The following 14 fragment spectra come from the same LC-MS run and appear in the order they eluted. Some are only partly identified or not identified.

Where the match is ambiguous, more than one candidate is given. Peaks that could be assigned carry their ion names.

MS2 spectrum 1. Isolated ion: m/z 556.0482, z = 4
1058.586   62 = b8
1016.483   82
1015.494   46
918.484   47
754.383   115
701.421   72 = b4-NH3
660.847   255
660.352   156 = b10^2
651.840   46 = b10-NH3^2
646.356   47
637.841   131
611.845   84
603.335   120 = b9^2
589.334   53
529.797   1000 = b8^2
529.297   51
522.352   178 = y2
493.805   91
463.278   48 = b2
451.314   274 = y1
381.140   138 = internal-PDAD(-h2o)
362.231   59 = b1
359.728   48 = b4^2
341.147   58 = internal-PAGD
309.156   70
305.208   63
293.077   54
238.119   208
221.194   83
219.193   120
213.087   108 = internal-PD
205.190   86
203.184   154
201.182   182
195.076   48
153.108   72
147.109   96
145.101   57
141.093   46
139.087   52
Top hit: (itraq8)-GTVRPAGDFNPDAD(-h2o)AK(itraq8)
Assignment confidence: 45%
Close rivals: (itraq8)-GTVRPAGDFNPD(-h2o)ADAK(itraq8), 45%
Positional isomers that this scan does not fully resolve.

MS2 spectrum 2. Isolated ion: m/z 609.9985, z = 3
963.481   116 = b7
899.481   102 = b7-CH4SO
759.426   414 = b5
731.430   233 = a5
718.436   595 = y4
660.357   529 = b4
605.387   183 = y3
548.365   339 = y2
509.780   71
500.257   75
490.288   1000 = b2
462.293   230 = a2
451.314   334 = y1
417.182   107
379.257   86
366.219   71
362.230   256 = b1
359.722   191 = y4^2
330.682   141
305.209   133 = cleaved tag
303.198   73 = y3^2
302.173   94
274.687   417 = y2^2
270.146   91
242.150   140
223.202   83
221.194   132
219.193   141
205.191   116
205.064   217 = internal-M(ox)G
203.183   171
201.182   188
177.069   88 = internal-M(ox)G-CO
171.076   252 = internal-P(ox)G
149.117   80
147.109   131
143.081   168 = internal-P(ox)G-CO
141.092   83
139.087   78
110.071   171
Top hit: (itraq8)-GQP(ox)GVM(ox)GFP(ox)GPK(itraq8)
Assignment confidence: 75%
Close rivals: none of these, 25%

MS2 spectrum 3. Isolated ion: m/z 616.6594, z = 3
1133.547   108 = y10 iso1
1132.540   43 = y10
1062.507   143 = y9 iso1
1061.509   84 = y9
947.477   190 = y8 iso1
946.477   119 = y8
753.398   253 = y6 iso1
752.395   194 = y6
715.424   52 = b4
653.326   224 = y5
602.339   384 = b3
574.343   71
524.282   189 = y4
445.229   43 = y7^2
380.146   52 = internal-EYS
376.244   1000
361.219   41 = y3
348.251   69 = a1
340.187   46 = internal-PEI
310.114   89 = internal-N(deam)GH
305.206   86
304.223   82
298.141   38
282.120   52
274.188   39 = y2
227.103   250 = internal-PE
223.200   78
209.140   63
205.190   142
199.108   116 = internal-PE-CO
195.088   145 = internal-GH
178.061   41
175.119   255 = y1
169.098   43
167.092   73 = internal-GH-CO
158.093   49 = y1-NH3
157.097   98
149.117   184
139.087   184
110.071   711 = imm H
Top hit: (itraq8)-APEIAN(deam)GHVEYSVR at M+1
Assignment confidence: 90%
Theoretical neutral mass: 1845.9528 Da | Order not shown by the fragments: A1-E3

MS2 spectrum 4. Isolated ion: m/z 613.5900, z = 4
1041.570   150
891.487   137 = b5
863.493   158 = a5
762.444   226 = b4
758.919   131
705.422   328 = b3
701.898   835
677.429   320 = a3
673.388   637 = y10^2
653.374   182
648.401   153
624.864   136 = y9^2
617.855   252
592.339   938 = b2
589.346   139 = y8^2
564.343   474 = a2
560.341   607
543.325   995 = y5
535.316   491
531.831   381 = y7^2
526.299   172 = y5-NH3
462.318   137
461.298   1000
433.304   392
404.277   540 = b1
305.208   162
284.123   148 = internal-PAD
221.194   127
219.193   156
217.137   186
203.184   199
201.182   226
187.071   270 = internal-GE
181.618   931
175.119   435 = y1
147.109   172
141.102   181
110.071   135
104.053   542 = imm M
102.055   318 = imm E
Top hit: (itraq8)-VM(cam)LGETNPADSK(itraq8)PGTIR
Assignment confidence: 30%
Close rivals: (itraq8)-VMLGE(cam)TNPADSK(itraq8)PGTIR, 25%; (itraq8)-VMLGETNPAD(cam)SK(itraq8)PGTIR, 15%; none of these, 30%
Positional isomers that this scan does not fully resolve.

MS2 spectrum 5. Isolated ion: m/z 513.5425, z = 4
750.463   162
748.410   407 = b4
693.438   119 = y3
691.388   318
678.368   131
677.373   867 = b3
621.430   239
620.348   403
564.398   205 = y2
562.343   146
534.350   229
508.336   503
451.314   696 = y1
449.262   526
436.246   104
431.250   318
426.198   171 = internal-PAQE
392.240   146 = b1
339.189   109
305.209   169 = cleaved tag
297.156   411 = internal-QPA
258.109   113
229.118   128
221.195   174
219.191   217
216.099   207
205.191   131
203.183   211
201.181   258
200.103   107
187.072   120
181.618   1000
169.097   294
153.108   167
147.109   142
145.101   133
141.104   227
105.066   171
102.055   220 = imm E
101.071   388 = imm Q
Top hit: (itraq8)-SLD(cam)AVSQPAQELK(itraq8)
Assignment confidence: 40%
Close rivals: none of these, 60%

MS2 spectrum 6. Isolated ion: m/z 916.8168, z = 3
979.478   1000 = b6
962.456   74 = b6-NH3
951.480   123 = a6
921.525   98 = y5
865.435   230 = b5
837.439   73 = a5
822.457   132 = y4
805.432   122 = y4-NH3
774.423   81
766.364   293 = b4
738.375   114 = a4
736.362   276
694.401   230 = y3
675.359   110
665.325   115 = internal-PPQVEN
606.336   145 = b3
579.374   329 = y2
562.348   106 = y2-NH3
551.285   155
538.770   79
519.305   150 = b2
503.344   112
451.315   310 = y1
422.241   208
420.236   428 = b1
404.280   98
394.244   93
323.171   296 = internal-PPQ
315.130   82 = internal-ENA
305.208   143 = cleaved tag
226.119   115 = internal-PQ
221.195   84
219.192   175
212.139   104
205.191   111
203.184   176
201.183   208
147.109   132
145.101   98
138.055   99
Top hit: (itraq8)-DVSC(cam)VNPPQVENAIVQN(deam)QK(itraq8)
Assignment confidence: 99%
Theoretical neutral mass: 2747.4374 Da | Error: -3.2 ppm | Order not shown by the fragments: P7-I14

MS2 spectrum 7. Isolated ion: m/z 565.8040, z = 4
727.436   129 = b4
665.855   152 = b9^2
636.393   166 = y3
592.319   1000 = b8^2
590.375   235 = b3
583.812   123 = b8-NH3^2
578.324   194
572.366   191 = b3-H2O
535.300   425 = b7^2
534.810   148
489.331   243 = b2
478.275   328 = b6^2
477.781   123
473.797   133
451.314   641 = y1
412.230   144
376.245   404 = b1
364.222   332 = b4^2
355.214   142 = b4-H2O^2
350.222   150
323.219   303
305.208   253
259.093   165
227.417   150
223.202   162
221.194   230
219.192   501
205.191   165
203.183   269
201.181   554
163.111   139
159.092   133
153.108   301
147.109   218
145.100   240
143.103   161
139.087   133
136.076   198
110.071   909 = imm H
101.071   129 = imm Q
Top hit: (itraq8)-AITHLN(deam)NNFM(ox)FGQK(itraq8)
Assignment confidence: 45%
Close rivals: (itraq8)-AITHLNN(deam)NFM(ox)FGQK(itraq8), 30%; (itraq8)-AITHLNNN(deam)FM(ox)FGQK(itraq8), 15%
Positional isomers that this scan does not fully resolve.

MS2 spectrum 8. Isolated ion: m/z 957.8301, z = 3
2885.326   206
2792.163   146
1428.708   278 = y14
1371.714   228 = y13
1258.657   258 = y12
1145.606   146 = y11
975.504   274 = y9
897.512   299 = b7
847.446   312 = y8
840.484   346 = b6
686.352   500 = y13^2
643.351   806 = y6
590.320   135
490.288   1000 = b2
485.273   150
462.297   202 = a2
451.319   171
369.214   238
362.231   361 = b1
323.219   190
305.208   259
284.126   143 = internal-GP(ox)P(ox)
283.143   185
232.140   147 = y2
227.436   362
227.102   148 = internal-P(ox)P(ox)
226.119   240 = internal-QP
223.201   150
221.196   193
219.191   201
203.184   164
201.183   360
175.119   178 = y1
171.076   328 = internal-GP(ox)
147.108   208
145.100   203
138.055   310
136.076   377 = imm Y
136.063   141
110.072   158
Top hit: (itraq8)-GQPGPVGPQGYTGP(ox)P(ox)GLQGFP(ox)GLQGR
Assignment confidence: 75%
Close rivals: none of these, 25%

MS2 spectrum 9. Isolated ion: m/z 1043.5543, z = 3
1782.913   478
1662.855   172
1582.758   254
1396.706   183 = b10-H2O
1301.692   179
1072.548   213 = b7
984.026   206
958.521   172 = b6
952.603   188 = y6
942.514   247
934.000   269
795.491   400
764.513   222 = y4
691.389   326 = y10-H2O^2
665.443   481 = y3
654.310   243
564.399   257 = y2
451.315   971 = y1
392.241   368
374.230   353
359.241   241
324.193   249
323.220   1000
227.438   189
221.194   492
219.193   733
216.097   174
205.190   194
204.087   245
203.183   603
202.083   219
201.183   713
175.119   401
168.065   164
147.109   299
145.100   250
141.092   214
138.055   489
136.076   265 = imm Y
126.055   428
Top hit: (itraq8)-QVLSN(-nh3)ENTQLNSNNGYLSTVTIK(itraq8)
Assignment confidence: 20%
Close rivals: (itraq8)-Q(-nh3)VLSNENTQLNSNNGYLSTVTIK(itraq8), 15%; none of these, 65%
Positional isomers that this scan does not fully resolve.

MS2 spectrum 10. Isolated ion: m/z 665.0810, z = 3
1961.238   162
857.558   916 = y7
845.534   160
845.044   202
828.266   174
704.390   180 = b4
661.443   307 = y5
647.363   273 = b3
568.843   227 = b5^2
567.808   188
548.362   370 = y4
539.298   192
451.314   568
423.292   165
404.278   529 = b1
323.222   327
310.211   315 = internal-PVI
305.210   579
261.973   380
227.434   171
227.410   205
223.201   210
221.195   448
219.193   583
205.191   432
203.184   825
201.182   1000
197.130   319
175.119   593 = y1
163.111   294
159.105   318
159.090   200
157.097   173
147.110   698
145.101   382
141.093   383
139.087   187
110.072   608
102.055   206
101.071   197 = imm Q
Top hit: (itraq8)-VQN(deam)GK(itraq8)PVILLFR
Assignment confidence: 98%
Theoretical neutral mass: 1992.2345 Da | Error: -6.7 ppm | Order not shown by the fragments: Q2-N3, P6-V7, L9-F11

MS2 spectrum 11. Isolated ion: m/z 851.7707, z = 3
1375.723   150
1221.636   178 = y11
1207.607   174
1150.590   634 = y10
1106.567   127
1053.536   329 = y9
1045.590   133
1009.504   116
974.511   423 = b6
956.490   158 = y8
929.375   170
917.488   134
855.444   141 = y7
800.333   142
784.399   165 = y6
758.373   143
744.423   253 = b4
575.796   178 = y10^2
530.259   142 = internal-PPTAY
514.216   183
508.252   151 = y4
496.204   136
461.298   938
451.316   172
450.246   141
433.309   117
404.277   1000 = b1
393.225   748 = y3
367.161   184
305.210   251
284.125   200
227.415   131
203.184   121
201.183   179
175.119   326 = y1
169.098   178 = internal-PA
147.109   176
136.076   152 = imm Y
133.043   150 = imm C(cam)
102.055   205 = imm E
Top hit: (itraq8)-VPAD(cam)TEVVC(cam)APPTAYIDFAR
Assignment confidence: 70%
Close rivals: none of these, 30%

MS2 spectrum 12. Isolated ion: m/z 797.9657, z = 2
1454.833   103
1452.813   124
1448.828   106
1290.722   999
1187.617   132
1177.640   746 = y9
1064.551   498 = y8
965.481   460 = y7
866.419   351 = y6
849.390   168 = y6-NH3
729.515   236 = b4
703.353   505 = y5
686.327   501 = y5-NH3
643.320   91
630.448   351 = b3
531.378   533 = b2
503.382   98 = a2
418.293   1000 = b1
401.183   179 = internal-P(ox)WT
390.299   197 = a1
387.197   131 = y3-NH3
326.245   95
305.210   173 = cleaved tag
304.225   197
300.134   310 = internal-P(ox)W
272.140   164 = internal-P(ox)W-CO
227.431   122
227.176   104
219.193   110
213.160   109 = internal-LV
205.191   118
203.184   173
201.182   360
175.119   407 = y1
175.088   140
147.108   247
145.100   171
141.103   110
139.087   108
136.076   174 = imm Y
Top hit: (itraq8)-LLVVYP(ox)WTQR
Assignment confidence: 40%
Close rivals: (itraq8)-LLVVYPW(ox)TQR, 35%; none of these, 25%
Positional isomers that this scan does not fully resolve.

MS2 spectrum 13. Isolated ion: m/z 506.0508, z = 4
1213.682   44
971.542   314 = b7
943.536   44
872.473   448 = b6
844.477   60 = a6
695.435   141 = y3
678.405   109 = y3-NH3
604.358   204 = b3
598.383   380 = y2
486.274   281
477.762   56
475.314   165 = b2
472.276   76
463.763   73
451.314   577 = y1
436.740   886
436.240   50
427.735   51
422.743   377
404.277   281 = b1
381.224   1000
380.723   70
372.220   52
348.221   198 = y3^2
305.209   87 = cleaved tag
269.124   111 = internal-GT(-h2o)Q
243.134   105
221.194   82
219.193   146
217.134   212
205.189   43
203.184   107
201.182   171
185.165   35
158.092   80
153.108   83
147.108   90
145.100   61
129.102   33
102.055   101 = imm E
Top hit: (itraq8)-VAEGT(-h2o)QVLELPFK(itraq8)
Assignment confidence: 85%
Close rivals: none of these, 15%
Theoretical neutral mass: 2020.1818 Da | Error: -3.8 ppm | Order not shown by the fragments: G4-Q6, L8-L10

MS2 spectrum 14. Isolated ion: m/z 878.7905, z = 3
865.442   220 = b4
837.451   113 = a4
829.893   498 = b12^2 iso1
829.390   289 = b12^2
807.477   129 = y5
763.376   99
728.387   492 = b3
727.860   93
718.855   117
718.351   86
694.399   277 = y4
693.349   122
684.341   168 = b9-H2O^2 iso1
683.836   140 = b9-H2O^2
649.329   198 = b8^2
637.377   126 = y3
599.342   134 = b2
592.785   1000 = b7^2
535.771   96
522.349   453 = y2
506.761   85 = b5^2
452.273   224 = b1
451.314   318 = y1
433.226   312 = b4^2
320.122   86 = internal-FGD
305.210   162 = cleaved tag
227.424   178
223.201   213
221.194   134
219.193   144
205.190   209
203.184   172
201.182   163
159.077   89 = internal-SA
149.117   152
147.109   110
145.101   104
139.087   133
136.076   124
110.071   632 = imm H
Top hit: (itraq8)-FFEHFGDLSSADAVLGN(deam)AK(itraq8)
Assignment confidence: 99%
Theoretical neutral mass: 2633.3587 Da | Error: -3.4 ppm | Order not shown by the fragments: G6-D7, S9-D12, A13-V14

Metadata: Taxon: Capra hircus. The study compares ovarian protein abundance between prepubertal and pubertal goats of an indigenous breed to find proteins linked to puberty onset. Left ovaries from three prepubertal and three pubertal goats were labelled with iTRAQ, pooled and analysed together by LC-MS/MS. Recorded for this sample: strain: Anhui white goat; material: ovary; itraq mix: prepubertal and pubertal ovaries. Proteins were proteolysed with trypsin. The data come from Q Exactive HF.